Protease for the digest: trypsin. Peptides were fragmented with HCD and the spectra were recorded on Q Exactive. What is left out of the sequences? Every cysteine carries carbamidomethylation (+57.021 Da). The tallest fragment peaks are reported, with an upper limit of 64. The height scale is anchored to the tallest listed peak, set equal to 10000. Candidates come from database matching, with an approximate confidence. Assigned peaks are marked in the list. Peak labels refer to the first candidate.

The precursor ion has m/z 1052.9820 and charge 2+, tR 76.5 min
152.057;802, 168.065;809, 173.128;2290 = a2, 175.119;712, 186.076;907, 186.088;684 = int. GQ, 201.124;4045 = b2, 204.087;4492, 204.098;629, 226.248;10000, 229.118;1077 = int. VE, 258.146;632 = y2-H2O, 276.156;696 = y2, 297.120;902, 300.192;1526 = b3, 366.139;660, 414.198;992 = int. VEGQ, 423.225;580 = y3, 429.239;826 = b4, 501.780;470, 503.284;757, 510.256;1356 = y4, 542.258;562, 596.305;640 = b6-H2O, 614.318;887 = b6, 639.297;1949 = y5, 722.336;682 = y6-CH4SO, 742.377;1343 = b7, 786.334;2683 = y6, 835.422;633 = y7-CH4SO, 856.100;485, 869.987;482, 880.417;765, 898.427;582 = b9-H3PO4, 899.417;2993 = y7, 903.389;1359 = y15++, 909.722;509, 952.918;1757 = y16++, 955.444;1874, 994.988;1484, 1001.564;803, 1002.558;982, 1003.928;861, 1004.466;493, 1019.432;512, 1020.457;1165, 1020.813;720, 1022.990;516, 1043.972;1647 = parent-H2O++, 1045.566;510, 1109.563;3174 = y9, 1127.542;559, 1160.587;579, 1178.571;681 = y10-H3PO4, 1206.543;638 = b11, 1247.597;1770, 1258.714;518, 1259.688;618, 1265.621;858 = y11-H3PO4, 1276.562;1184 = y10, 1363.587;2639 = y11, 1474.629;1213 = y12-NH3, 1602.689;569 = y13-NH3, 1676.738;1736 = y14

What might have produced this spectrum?
TVVEGQQSS[Phospho]PILM[Oxidation]ESFEK
Match confidence: firm

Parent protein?
Regulator of Vps4 activity in the MVB pathway protein (ISTL1, F4HUX0), residues 336 to 353 (not unique: other genes encoding it, 4).

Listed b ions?
b2, b3, b4, b6, b7 and b11.

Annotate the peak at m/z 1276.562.
m/z 1276.562 corresponds to y10, i.e. the last 10 residues (SPILMESFEK), charge 1+.